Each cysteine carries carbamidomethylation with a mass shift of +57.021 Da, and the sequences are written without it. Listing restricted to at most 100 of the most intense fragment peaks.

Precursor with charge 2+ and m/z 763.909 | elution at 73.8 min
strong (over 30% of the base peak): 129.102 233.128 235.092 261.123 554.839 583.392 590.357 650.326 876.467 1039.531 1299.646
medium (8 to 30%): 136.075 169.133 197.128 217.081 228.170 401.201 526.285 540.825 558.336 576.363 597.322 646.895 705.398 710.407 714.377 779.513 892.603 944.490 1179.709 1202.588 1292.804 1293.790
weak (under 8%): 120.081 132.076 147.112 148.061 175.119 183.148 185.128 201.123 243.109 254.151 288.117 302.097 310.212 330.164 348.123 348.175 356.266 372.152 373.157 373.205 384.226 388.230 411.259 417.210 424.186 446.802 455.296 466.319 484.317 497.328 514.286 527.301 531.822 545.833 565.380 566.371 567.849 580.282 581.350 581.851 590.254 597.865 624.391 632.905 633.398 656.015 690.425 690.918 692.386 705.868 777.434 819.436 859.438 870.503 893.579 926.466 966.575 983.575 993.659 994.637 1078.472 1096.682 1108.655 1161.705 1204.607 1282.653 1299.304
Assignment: VKPYYGNFGINVR
Posterior probability: 0.99
Modified residues: none
Molecular formula: C72H107N19O18
Monoisotopic mass: 1525.8041 Da
Intensity explained: 31%
Bonds covered: 9 of 12
Source protein: Probable glycine dehydrogenase (decarboxylating) subunit 2 (gcvPB, A0ABM5LYY3)
Position in protein: 324-336
Neutral mass: 1525.803 Da
Stretches of unproven order: G6-N7, G9-I10, N11-V12
Peak labels: 1299.646 y11 | 1039.531 y9 | 876.467 y8 | 650.326 y11++ | 1202.588 y10 | 558.336 y5 | 705.398 y6 | 714.377 y12++ | 228.170 b2 | 136.075 imm Y | 175.119 y1 | 388.230 y3 | 424.186 int PYY | 384.226 int GINV | 859.438 y8-NH3 | 120.081 imm F
Looks chimeric with: KKQVVPVLTDAISE [z=2] - 148.061 y1 | 235.092 y2 | 348.175 y3 | 583.392 b5 | 779.513 b7 | 944.490 y9 | 1179.709 b11

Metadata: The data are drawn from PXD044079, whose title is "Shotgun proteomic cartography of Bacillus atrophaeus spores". In terms of species, the sample is from Bacillus atrophaeus ATCC 9372. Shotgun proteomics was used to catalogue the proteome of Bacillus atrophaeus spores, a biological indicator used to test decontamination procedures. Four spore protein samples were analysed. The sample: strain: ATCC 9372; material: spores; extract: SDS-PAGE single band, trypsin digest. Enzyme used for proteolysis: trypsin. Spectra were acquired on Q Exactive HF.